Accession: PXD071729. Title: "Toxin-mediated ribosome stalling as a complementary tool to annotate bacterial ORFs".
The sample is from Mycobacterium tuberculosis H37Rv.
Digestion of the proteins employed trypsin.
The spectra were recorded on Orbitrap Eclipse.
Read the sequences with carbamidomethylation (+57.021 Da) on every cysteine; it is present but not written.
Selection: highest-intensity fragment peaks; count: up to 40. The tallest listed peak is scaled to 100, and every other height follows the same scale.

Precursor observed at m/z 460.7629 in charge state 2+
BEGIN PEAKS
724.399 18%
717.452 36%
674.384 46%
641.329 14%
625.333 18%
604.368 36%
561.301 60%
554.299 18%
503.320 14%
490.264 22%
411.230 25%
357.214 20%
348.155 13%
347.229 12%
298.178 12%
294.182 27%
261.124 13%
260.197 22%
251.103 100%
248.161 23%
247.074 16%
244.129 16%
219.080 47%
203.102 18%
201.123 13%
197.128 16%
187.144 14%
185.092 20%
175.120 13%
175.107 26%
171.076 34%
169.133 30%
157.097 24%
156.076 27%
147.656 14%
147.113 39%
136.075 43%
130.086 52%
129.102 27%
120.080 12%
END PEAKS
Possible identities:
1) VPVEQLVH (moderate, 75%)
2) anything else (very low, 25%)
Observed mass: 919.511 Da
Fragment ions: a2 = 169.133, y1 = 156.076, y7(2+) = 411.230, y6 = 724.399, y5 = 625.333, b2 = 197.128